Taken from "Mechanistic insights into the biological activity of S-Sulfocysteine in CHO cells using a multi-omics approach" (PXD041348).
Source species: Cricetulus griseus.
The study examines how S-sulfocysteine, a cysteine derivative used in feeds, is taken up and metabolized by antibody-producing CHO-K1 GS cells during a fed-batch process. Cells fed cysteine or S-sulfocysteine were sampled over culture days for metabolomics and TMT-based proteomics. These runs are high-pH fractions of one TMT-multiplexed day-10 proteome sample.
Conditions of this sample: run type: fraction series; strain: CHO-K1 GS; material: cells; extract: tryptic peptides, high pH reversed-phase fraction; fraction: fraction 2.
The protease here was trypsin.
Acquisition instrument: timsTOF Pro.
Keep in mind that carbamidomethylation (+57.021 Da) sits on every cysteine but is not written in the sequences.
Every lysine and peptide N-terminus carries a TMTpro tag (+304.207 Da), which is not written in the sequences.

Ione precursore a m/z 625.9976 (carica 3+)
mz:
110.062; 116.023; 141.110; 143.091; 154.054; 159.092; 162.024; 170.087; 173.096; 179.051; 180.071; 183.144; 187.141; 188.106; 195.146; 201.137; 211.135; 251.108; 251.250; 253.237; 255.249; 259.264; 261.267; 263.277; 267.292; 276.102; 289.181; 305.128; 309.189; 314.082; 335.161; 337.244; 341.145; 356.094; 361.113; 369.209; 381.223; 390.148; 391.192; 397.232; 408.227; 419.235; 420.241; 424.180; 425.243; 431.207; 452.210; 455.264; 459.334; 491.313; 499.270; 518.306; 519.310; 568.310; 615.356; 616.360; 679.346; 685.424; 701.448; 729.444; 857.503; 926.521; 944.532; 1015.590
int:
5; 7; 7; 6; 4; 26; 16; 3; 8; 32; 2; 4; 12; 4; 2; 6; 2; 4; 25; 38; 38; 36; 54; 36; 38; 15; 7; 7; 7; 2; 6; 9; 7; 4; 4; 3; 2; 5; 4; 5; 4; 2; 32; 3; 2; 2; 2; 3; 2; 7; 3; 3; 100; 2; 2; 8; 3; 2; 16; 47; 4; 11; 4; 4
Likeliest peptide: DVPLQSAATLSVNPC - 0.99
Modified residues: only the fixed ones; Precursor error: -1.2 ppm; Backbone bonds with an ion: 10 of 14; Organism: Cricetulus griseus; Measured neutral mass: 1874.971 Da; Order taken from the database: A8-V12
Fragment assignments: 179.05 y(1) +C, 276.10 y(2) +P, 390.15 y(3) +N, 420.24 b(1) +D, 519.31 b(2) +V, 616.36 b(3) +P, 729.44 b(4) +L, 857.50 b(5) +Q, 944.53 b(6) +S, 1015.59 b(7) +A, 926.52 b(6)-H2O, 491.31 a(2), 701.45 a(4), 568.31 internal PLQSAA